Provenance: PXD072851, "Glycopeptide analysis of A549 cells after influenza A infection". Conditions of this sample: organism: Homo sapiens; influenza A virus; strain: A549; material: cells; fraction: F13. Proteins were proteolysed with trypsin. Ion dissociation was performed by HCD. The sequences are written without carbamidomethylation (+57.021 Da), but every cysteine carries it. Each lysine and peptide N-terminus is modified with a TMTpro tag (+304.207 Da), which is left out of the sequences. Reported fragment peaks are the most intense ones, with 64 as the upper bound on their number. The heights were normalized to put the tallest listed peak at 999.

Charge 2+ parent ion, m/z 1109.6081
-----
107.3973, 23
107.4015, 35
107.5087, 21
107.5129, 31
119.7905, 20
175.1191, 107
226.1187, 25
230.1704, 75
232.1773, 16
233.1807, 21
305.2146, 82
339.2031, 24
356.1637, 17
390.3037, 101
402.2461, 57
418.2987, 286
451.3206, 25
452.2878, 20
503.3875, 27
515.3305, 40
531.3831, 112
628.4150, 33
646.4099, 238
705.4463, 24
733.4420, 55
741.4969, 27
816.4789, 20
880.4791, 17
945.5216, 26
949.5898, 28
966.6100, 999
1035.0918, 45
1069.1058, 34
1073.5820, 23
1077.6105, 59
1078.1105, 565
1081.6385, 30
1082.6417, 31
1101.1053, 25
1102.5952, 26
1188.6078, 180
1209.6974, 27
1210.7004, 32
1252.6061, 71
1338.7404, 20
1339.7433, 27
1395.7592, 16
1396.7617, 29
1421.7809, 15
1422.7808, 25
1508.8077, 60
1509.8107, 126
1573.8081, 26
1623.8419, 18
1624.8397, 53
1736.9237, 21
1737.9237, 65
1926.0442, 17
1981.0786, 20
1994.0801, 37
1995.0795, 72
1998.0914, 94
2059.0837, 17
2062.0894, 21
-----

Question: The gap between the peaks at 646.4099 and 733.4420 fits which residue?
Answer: The gap comes to 87.0321. The residue that fits is serine (S), residue mass 87.0320.

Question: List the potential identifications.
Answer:
1. LLDSM[Oxidation]EQDPGALLLGAVR, probability 99%

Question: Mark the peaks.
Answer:
ion	m/z
y1	175.1191
int(PGA)	226.1187
intact tag	305.2146
int(PGAL)	339.2031
a1	390.3037
y4	402.2461
b1	418.2987
int(PGALL)	452.2878
a2	503.3875
y5	515.3305
b2	531.3831
y6	628.4150
b3	646.4099
a4	705.4463
b4	733.4420
y7	741.4969
b5-CH4SO	816.4789
b5	880.4791
b6-CH4SO	945.5216
y10-NH3	949.5898
y10	966.6100
b7-CH4SO	1073.5820
parent-CH4SO 2+	1077.6105
y11	1081.6385
y11 iso1	1082.6417
b8-CH4SO	1188.6078
y12	1209.6974
y12 iso1	1210.7004
b8	1252.6061
y13	1338.7404
y13 iso1	1339.7433
y14-CH4SO	1421.7809
y14-CH4SO iso1	1422.7808
y15-CH4SO	1508.8077
y16-CH4SO	1623.8419
y17-CH4SO	1736.9237